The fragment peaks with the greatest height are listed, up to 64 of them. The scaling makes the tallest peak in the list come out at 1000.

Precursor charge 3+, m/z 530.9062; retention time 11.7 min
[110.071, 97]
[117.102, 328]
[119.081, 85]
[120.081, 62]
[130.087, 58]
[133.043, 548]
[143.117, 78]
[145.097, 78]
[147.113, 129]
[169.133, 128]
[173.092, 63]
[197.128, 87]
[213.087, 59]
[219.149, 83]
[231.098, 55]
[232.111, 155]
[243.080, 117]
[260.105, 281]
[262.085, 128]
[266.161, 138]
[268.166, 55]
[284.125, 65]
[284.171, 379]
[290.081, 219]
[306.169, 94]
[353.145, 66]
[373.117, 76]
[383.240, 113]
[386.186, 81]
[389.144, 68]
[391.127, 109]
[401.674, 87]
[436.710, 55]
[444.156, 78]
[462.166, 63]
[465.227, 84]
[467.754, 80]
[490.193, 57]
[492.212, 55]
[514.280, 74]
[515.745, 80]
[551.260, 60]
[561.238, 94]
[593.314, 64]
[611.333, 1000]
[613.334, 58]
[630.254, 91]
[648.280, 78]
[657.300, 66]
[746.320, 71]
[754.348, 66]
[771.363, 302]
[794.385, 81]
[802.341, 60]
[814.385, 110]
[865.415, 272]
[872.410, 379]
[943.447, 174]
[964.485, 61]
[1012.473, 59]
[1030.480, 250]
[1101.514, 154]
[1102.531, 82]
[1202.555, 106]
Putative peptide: VC(+57.02)ETASATC(+57.02)PMVHK (0.99)
Formula: C64H107N19O22S3; Theoretical neutral mass: 1589.7000 Da; Matched intensity: 73%; Backbone bonds with an ion: 13 of 13; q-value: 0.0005; Cleavage: one end was not made by the enzyme; Order not shown by the fragments: none
Peak assignments:
[110.071, 97] [H immonium]
[117.102, 328] [unassigned]
[119.081, 85] [unassigned]
[120.081, 62] [unassigned]
[130.087, 58] [y1-NH3+]
[133.043, 548] [C(cam) immonium]
[143.117, 78] [unassigned]
[145.097, 78] [internal TA-CO]
[147.113, 129] [y1+]
[169.133, 128] [unassigned]
[173.092, 63] [internal TA]
[197.128, 87] [unassigned]
[213.087, 59] [internal ET-H2O]
[219.149, 83] [unassigned]
[231.098, 55] [internal ET]
[232.111, 155] [a2+]
[243.080, 117] [unassigned]
[260.105, 281] [b2+]
[262.085, 128] [internal TC(+57.02)]
[266.161, 138] [y2-H2O+]
[268.166, 55] [unassigned]
[284.125, 65] [unassigned]
[284.171, 379] [y2+]
[290.081, 219] [internal C(+57.02)E]
[306.169, 94] [y5++]
[353.145, 66] [unassigned]
[373.117, 76] [internal C(+57.02)ET-H2O]
[383.240, 113] [y3+]
[386.186, 81] [y6++]
[389.144, 68] [b3+]
[391.127, 109] [internal C(+57.02)ET]
[401.674, 87] [unassigned]
[436.710, 55] [y7++]
[444.156, 78] [unassigned]
[462.166, 63] [internal C(+57.02)ETA]
[465.227, 84] [internal PMVH]
[467.754, 80] [unassigned]
[490.193, 57] [b4+]
[492.212, 55] [unassigned]
[514.280, 74] [y4+]
[515.745, 80] [y9++]
[551.260, 60] [y10++]
[561.238, 94] [b5+]
[593.314, 64] [unassigned]
[611.333, 1000] [y5+]
[613.334, 58] [unassigned]
[630.254, 91] [b6-H2O+]
[648.280, 78] [unassigned]
[657.300, 66] [y12-H2O++]
[746.320, 71] [y13++]
[754.348, 66] [unassigned]
[771.363, 302] [y6+]
[794.385, 81] [unassigned]
[802.341, 60] [b8-H2O+]
[814.385, 110] [unassigned]
[865.415, 272] [unassigned]
[872.410, 379] [y7+]
[943.447, 174] [y8+]
[964.485, 61] [unassigned]
[1012.473, 59] [y9-H2O+]
[1030.480, 250] [y9+]
[1101.514, 154] [y10+]
[1102.531, 82] [unassigned]
[1202.555, 106] [y11+]

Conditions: The sample analysed here came from Rattus norvegicus. The sample: material: decellularized polycaprolactone fiber reinforced biotube. Cleavage enzyme: trypsin. Spectra from Orbitrap Fusion, fragmentation method HCD.